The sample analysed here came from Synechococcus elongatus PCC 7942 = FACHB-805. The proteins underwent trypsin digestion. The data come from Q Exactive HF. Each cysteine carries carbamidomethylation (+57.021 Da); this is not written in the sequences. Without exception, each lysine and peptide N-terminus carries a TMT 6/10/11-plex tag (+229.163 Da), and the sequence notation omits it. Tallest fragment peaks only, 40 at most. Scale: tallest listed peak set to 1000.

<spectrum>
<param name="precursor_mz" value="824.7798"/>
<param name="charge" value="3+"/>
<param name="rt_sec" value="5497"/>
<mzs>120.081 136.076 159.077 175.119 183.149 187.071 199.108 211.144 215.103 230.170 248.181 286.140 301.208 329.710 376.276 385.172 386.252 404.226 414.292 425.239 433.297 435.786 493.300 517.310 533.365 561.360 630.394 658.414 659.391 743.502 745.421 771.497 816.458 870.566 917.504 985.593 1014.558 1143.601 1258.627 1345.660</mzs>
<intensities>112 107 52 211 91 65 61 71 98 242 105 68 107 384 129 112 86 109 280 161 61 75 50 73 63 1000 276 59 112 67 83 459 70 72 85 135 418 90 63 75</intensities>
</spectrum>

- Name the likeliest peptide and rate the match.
  ALFPIVDAASDEPTADLLTQR
Probability correct: 99%

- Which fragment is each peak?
  120.08 = imm. F, 159.08 = internal AS, 175.12 = y1, 183.15 = internal PI-CO, 187.07 = internal DA, 199.11 = internal PT, 211.14 = internal PI, 215.10 = internal VD, 230.17 = cleaved tag, 286.14 = internal VDA, 301.21 = b1, 385.17 = internal PTAD, 404.23 = y3, 414.29 = b2, 425.24 = internal PIVD, 517.31 = y4, 533.37 = a3, 561.36 = b3, 630.39 = y5, 658.41 = b4, 743.50 = a5, 745.42 = y6, 771.50 = b5, 816.46 = y7, 870.57 = b6, 917.50 = y8, 985.59 = b7, 1014.56 = y9, 1143.60 = y10, 1258.63 = y11, 1345.66 = y12

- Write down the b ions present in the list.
  b1, b2, b3, b4, b5, b6 and b7.

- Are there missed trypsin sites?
  No.